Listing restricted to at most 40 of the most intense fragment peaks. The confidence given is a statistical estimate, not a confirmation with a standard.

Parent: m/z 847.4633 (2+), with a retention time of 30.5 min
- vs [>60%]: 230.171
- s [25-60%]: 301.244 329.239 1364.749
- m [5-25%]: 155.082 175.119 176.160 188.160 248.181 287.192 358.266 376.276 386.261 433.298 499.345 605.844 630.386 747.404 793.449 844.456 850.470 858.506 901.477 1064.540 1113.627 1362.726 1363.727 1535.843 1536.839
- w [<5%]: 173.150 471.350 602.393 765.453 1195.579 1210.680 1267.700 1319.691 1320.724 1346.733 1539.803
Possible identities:
- (tmt)-GVLMYGPPGC(cam)GK(tmt) (0.99)
Mods: a TMT 6/10/11-plex tag on the N-terminus, carbamidomethylation on C10 and a TMT 6/10/11-plex tag on K12
Chemical formula: C70[13C]8H126N16[15N]2O19S2
Mass error: +1.4 ppm
Matched intensity: 51%
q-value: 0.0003
Source protein: 26S proteasome regulatory subunit 6B (PSMC4, P43686)
Protein positions: 201-212
Species: Homo sapiens
What each peak is:
230.171,cleaved tag
287.192,b1+
358.266,a2+
376.276,y1+
386.261,b2+
433.298,y2+
471.350,a3+
499.345,b3+
602.393,a4+
630.386,b4+
747.404,y5+
765.453,a5+
793.449,b5+
844.456,y6+
850.470,b6+
901.477,y7+
1064.540,y8+
1195.579,y9+

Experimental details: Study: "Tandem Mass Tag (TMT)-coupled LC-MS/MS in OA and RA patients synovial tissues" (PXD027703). Sample species: Homo sapiens. The sample: run type: fraction series; material: synovial tissue; mixed groups: rheumatoid arthritis pools and osteoarthritis pools; extract: high pH reversed-phase peptide fraction. enzyme=trypsin. How were the spectra acquired? On Q Exactive, using HCD.